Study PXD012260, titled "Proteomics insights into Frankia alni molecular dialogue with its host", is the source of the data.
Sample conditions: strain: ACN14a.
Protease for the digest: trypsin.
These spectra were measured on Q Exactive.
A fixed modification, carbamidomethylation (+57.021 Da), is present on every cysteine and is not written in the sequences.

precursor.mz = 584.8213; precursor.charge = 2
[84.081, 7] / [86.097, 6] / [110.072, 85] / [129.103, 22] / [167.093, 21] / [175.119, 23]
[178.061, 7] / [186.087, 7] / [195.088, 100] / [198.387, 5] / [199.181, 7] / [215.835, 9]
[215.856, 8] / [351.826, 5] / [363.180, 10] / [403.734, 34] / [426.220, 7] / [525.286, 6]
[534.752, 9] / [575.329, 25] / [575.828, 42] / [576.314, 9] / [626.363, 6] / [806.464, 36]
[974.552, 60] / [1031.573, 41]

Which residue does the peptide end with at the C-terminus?
R (arginine).

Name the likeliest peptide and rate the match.
HGPAPALVHGGR
P(correct): 99%
Also possible: nothing close

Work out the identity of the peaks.
175.119 (y1+) | 426.220 (y4+) | 525.286 (y5+) | 806.464 (y8+) | 403.734 (y8++) | 974.552 (y10+) | 1031.573 (y11+) | 195.088 (b2+) | 363.180 (b4+) | 167.093 (a2+) | 576.314 (p-NH3++) | 575.329 (internal PALVHG) | 86.097 (Imm-L/I) | 110.072 (Imm-H)

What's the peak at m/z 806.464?
The peak at m/z 806.464 comes from y8+, that is, the last 8 residues (PALVHGGR), charge 1+.

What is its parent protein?
(2,3-dihydroxybenzoyl)adenylate synthase (2, 3-dihydroxybenzoate-AMP ligase Dihydroxybenzoic acid-activating enzyme) (FRAAL4648, Q0RGU6), residues 38 to 49.

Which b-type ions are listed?
b2 and b4.